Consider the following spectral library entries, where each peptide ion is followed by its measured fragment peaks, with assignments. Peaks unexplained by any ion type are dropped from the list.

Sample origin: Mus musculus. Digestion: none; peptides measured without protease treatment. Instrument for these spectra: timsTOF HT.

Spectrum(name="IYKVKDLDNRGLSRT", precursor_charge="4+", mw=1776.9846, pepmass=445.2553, peaks={228.17: (5, "KV internal"), 292.16: (15, "YK internal"), 363.20: (9, "y3"), 391.23: (22, "YKV internal"), 402.23: (59, "y7^2+"), 459.74: (14, "y8^2+"), 471.29: (8, "KVKD internal"), 472.24: (7, "KDLD internal"), 501.62: (24, "b13^3+"), 507.77: (5, "y9-NH3^2+"), 516.28: (44, "y9^2+"), 533.31: (25, "y5"), 555.64: (33, "y14^3+"), 564.79: (6, "y10-H2O^2+"), 573.80: (51, "y10^2+"), 629.33: (12, "y11-NH3^2+"), 637.85: (81, "y11^2+"), 678.38: (5, "y12-H2O^2+"), 687.38: (100, "y12^2+"), 751.43: (15, "y13^2+")})
Est. probability: 0.99

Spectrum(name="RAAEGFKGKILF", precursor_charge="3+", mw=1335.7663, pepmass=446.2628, peaks={299.18: (8, "b3"), 299.21: (7, "GKI internal"), 344.72: (6, "y6-NH3^2+"), 371.70: (9, "b7-H2O^2+"), 409.22: (12, "b8^2+"), 411.19: (5, "b4-NH3"), 428.23: (22, "b4"), 457.25: (19, "a5"), 468.22: (7, "b5-NH3"), 473.27: (52, "b9^2+"), 485.25: (100, "b5"), 520.80: (43, "b10-H2O^2+"), 529.81: (25, "b10^2+"), 577.34: (6, "b11-H2O^2+"), 604.32: (85, "a6"), 614.30: (6, "b6-H2O"), 632.32: (70, "b6"), 760.41: (32, "b7"), 799.41: (6, "b8-H2O"), 817.44: (30, "b8")})
Est. probability: 0.99

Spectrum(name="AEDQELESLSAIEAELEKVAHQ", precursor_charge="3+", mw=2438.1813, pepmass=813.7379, peaks={316.11: (29, "b3"), 355.13: (12, "EDQ-H2O internal"), 355.17: (17, "y3"), 373.14: (37, "EDQ internal"), 427.14: (23, "b4-NH3"), 444.17: (24, "b4"), 454.24: (19, "y4"), 556.19: (33, "b5-NH3"), 573.22: (59, "b5"), 577.29: (23, "y10^2+"), 633.83: (26, "y11^2+"), 669.27: (12, "b6-NH3"), 669.35: (15, "y12^2+"), 686.31: (24, "b6"), 711.38: (48, "y6"), 769.42: (32, "y14^2+"), 868.95: (23, "y16-NH3^2+"), 877.46: (82, "y16^2+"), 924.99: (23, "y17-H2O^2+"), 934.00: (100, "y17^2+"), 953.51: (17, "y8"), 990.01: (25, "y18-NH3^2+"), 998.52: (48, "y18^2+"), 999.02: (88, "y18^2+ iso1"), 1024.54: (12, "y9"), 1025.54: (13, "y9 iso1"), 1120.07: (29, "y20^2+")})
Est. probability: 0.99